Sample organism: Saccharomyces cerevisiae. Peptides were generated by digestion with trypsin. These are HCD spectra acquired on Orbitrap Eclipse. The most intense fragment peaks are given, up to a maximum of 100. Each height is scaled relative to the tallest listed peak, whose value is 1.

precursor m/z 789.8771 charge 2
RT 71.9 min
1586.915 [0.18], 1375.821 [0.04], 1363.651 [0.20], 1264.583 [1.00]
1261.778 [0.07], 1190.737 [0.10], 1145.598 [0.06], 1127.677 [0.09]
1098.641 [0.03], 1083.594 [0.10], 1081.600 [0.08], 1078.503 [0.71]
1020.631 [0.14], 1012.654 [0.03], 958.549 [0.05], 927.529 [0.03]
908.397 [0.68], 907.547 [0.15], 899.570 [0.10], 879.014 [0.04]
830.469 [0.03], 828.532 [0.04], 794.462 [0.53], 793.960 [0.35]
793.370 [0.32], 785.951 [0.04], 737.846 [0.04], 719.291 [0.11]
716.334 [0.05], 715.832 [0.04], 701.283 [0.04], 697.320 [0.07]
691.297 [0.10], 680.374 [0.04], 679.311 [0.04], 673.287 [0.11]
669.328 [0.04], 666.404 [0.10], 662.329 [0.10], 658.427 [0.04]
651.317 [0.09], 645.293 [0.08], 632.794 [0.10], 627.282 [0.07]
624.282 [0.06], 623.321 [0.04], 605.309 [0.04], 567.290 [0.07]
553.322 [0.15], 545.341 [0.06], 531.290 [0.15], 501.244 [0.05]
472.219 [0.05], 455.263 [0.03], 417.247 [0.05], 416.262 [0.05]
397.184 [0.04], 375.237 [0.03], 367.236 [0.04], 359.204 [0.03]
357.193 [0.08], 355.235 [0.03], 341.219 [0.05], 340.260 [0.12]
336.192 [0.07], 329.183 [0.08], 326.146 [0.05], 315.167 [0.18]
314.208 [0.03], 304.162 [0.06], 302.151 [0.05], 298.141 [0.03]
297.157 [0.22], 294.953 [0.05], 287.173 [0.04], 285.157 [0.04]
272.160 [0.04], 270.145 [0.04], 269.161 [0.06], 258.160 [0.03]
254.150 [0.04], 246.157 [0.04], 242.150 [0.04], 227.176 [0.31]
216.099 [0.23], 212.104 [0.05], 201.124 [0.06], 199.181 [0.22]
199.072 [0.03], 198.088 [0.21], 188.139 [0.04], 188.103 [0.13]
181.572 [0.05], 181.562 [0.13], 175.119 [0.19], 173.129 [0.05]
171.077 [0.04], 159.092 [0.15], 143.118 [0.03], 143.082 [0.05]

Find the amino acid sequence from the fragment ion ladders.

With a charge of 2+, the precursor at m/z 789.8771 amounts to 1577.740 Da as a neutral molecule.

y series (read from the C-terminus; start 19.018, water plus a proton):
y1 175.119: +156.101 = R
y2 304.162: +129.043 = E
y3 417.247: +113.085 = L/I
y4 531.290: +114.043 = N
y5 662.329: +131.039 = M
y6 793.370: +131.041 = M
y7 908.397: +115.027 = D
y? 1078.503: +170.106 = possibly A + V, or G + L/I (order not shown)
y? 1264.583: +186.080 = W
y? 1363.651: +99.068 = V
Difference between MH+ and the last y ion: 215.10 = possibly N + T, or Q + S (order not shown)

b ions read from the N-terminal end; the starting point is a proton (1.007):
b2 216.099: +215.092 = possibly N + T, or Q + S (order not shown)
b3 315.167: +99.068 = V
b4 501.244: +186.077 = W

Reading, N- to C-terminus: [215.092 Da]VW[170.106 Da]DMMNLER (unresolved stretches are given as masses). Mass does not tell L from I, so L stands for either.

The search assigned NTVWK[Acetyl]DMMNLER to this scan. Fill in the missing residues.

215.092 = NT (calculated 215.091)
170.106 = K[Acetyl] (calculated 170.106)
Total: 1577.733 Da calculated, 1577.740 Da from the precursor.

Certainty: confident
Labelled peaks: 1264.583 = y9, 1078.503 = y8, 908.397 = y7, 793.370 = y6, 216.099 = b2, 297.157 = b3-H2O, 198.088 = b2-H2O, 1363.651 = y10, 175.119 = y1, 315.167 = b3, 159.092 = immonium W, 531.290 = y4, 188.103 = a2, 632.794 = y9²⁺, 662.329 = y5, 357.193 = WK[Acetyl] internal, 624.282 = y9-NH3²⁺, 304.162 = y2, 201.124 = TV internal, 501.244 = b4, 472.219 = WK[Acetyl]D internal, 173.129 = TV-CO internal, 417.247 = y3, 287.173 = a3, 298.141 = b3-NH3, 143.118 = immonium K(ac), 199.072 = b2-NH3